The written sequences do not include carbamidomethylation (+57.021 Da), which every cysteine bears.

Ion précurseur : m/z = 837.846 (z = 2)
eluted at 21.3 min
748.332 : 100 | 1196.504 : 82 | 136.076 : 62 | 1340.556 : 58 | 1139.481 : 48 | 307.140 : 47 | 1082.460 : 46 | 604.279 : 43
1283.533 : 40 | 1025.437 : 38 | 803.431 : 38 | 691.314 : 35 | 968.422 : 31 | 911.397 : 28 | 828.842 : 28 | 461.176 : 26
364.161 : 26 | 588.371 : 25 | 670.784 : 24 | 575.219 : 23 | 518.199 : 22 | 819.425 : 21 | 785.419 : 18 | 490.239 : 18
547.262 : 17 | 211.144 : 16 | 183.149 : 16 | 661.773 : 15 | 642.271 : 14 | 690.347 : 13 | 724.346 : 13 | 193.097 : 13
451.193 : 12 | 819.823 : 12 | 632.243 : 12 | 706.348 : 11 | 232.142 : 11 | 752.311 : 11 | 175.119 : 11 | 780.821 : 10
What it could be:
1. GGGYGSGGGGGYGSGGGGGSGR (confidence 99%)
Molecular formula: C65H95N25O28
Matched intensity: 75%
Bond coverage: 17 of 21
From protein: RRM domain-containing protein (AXG93_2415s1390, A0A176VUT7)
Protein's organism: Marchantia polymorpha
Neutral mass: 1673.677 Da
Residues whose order the peaks leave open: G17-S20
Explained peaks: {"imm Y": 136.076, "y1": 175.119, "y2": 232.142, "b6-H2O": 461.176, "y6": 490.239, "b7-H2O": 518.199, "y7": 547.262, "b8-H2O": 575.219, "y8": 604.279, "b9-H2O": 632.243, "y17++": 642.271, "y18-H2O++": 661.773, "y18++": 670.784, "y9": 691.314, "y10": 748.332, "y19++": 752.311, "y20++": 780.821, "parent-H2O++": 828.842, "y11": 911.397, "y12": 968.422, "y13": 1025.437, "y14": 1082.460, "y15": 1139.481, "y16": 1196.504, "y17": 1283.533, "y18": 1340.556}

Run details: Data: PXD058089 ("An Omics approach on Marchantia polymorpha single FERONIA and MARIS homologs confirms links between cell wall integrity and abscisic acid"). Source organism: Marchantia polymorpha. Sample conditions: run type: fraction series; material: thallus with rhizoids; pooled conditions: Tak-1, Tak-2, Mpfer-1, Mpmri-1; extract: strong cation exchange fractionation; fraction: SCX fraction 6. Protease used: trypsin. MS/MS on Q Exactive Plus, fragmentation by HCD.